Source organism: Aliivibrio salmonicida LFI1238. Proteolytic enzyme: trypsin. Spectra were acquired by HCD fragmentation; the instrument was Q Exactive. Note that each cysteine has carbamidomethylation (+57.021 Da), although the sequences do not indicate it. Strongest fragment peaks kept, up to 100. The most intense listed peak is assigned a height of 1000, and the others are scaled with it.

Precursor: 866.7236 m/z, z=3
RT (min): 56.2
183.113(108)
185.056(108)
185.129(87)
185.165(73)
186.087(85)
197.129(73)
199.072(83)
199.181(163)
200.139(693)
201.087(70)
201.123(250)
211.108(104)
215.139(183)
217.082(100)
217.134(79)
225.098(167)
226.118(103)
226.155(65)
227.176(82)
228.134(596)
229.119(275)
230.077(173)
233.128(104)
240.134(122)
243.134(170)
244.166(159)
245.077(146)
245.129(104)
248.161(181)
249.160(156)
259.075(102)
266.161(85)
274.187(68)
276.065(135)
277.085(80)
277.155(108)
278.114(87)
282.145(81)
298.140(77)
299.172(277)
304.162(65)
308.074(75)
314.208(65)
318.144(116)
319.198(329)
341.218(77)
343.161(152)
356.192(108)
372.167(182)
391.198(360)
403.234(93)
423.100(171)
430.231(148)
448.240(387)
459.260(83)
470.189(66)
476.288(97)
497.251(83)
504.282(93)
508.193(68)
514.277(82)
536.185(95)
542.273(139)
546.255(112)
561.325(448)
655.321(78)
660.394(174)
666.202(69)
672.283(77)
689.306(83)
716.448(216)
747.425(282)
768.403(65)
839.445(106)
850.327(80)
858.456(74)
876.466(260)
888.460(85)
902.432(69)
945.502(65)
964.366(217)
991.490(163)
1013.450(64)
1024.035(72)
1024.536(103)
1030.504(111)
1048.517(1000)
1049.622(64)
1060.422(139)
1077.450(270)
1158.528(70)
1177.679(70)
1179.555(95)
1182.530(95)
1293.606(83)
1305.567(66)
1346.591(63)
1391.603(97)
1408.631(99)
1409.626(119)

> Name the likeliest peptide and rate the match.
NLAGWM[Oxidation]CDILDNMGDESVIEATK (prob. 99%)

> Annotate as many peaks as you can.
1048.52	y10+
200.14	a2+
228.13	b2+
561.33	y5+
448.24	y4+
319.20	y3+
747.43	y7+
299.17	b3+
229.12	internal-DI
1077.45	b9+
876.47	y8+
201.12	internal-DI-CO
964.37	b8+
215.14	internal-IE-CO
248.16	y2+
660.39	y6+
230.08	internal-DN
423.10	internal-M[Oxidation]CD
243.13	internal-IE
991.49	y9+
199.18	internal-IL-CO
343.16	internal-LDN
430.23	y4-H2O+
245.08	internal-DE
542.27	b5+
1060.42	b9-NH3+
276.07	internal-CD
1409.63	y13+ isotope
1030.50	y10-H2O+
356.19	b4+
211.11	b2-NH3+
217.08	internal-ES
1408.63	y13+
1391.60	y13-NH3+
1179.56	y11+
536.19	internal-M[Oxidation]CDI
185.13	internal-LA
1293.61	y12+
689.31	b6+
199.07	internal-ES-H2O
227.18	internal-IL
514.28	a5+
282.15	b3-NH3+
672.28	b6-NH3+
308.07	internal-M[Oxidation]C
858.46	y8-H2O+
201.09	internal-EA
1305.57	b11+
1013.45	b9-CH4SO+
Likely co-fragmented peptide: SHFPSVIAVEM[Oxidation]EASAIAQTCHQFSVPFVVVR, charge 4, m/z 865.69; its peaks: b2+ 225.10, y2+ 274.19, b3+ 372.17, b6+ 655.32, y6+ 716.45, b7+ 768.40, b8+ 839.45, y9+ 1049.62, y10+ 1177.68